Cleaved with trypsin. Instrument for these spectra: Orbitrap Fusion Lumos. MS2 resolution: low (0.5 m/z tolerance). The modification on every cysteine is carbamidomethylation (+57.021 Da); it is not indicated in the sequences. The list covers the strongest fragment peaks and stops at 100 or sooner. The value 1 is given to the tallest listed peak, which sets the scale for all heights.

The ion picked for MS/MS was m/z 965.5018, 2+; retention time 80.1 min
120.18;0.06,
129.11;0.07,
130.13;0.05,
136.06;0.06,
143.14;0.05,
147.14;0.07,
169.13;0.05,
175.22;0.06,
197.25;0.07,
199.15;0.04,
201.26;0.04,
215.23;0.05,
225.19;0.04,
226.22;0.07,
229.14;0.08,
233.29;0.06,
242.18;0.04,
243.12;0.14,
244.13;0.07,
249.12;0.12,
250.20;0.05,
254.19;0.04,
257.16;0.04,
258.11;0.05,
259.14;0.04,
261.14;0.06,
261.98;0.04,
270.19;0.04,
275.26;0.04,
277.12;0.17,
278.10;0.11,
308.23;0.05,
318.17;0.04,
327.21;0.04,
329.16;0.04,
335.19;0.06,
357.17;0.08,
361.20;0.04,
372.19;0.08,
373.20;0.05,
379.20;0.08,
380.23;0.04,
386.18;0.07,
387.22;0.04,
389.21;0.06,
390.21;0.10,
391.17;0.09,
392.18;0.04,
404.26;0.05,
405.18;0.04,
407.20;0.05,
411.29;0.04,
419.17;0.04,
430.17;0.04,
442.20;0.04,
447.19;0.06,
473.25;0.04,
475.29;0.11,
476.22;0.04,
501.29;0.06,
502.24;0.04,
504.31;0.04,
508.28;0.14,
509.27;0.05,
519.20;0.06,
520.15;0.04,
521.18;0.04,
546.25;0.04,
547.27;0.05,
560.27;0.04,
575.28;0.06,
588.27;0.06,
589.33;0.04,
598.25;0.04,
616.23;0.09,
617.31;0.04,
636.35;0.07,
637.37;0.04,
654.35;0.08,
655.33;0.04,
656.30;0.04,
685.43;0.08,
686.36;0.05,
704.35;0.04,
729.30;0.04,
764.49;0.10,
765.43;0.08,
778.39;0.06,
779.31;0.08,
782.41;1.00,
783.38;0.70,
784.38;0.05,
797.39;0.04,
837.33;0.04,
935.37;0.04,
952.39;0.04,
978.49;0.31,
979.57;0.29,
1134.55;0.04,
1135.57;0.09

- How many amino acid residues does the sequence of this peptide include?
  Peptide length = 17 residues.

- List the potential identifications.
  1. EFLENYGVPVPPLAEQK: 0.99

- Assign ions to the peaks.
  m/z 782.41: y7
m/z 978.49: y9
m/z 277.12: b2
m/z 249.12: a2
m/z 475.29: y4
m/z 390.21: b3
m/z 764.49: y7-H2O
m/z 616.23: b5-NH3
m/z 372.19: b3-H2O
m/z 685.43: y6
m/z 779.31: b6-NH3
m/z 386.18: y3-H2O
m/z 147.14: y1
m/z 129.11: y1-H2O
m/z 588.27: y5
m/z 136.06: imm(Y)
m/z 120.18: imm(F)
m/z 519.20: b4
m/z 501.29: b4-H2O
m/z 778.39: b6-H2O
m/z 404.26: y3
m/z 258.11: y2-NH3
m/z 617.31: b5-NH3+i
m/z 952.39: b8
m/z 476.22: y4+i
m/z 935.37: b8-NH3
m/z 257.16: y2-H2O
m/z 275.26: y2

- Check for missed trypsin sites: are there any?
  None present.

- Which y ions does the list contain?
  y1, y2, y3, y4, y5, y6, y7 and y9.